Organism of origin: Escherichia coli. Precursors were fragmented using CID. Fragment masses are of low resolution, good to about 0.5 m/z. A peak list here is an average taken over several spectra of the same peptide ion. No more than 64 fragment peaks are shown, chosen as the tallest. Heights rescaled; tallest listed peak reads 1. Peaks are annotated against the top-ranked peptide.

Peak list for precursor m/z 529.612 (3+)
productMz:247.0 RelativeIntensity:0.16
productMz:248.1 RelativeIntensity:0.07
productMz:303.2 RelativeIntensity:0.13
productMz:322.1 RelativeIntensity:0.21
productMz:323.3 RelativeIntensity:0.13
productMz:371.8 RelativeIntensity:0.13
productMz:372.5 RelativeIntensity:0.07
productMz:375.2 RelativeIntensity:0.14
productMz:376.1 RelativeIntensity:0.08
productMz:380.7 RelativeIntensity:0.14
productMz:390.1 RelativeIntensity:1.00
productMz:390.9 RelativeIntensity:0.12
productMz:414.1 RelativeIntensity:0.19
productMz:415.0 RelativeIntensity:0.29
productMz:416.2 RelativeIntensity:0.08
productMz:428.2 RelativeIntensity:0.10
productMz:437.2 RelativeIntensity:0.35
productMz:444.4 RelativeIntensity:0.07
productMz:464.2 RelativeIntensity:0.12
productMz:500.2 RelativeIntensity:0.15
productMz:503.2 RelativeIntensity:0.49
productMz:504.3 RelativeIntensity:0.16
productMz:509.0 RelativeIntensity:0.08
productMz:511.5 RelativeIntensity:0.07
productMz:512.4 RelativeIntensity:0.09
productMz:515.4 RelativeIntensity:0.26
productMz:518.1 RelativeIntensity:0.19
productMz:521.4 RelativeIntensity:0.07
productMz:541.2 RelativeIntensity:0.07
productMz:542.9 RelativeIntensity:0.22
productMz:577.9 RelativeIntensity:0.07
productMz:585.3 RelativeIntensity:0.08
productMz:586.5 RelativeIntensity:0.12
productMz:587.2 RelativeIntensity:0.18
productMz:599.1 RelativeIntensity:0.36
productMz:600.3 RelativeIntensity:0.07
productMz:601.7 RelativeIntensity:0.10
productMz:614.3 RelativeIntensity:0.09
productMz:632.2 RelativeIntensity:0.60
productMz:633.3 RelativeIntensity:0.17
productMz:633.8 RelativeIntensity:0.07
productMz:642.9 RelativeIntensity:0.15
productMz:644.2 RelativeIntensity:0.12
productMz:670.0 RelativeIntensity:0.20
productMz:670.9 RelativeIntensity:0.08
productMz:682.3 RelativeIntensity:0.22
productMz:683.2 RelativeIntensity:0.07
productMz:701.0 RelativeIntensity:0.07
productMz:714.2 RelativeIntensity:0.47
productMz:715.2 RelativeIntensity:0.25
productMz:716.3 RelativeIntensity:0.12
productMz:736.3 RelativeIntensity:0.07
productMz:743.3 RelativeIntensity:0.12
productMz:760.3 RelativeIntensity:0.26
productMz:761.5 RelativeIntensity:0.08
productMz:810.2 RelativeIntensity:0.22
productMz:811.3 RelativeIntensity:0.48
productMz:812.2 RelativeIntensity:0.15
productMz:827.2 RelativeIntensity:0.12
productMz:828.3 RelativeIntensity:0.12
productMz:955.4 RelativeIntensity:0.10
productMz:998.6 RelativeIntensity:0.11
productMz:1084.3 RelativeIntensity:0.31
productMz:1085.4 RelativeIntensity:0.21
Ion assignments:
  303.2 y2 +QR
  390.1 y3 +S
  503.2 y4 +L
  632.2 y5 +E
  760.3 y6 +Q
  380.7 y6++
  437.2 y7++ +L
  587.2 y10++ +LGE
  415.0 b4
  585.3 b6 +LG
  714.2 b7 +E
  827.2 b8 +L
  414.1 b8++
  955.4 b9 +Q
  1084.3 b10 +E
  542.9 b10++
  599.1 b11++ +L
  642.9 b12++ +S
  577.9 y10-H2O++
  633.8 b12-H2O++
  500.2 a5
  504.3 y4 M+1
  633.3 y5 M+1
  715.2 b7 M+1
  1085.4 b10 M+1
Top candidate: M[Oxidation]GPILGELQELSQR (firm, 99%)
Modified residues: oxidation on M1
Calculated monoisotopic mass: 1585.8134 Da
Intensity explained: 57%
Protein: Uncharacterized protein YgeY (ygeY, P65807)
Species: Escherichia coli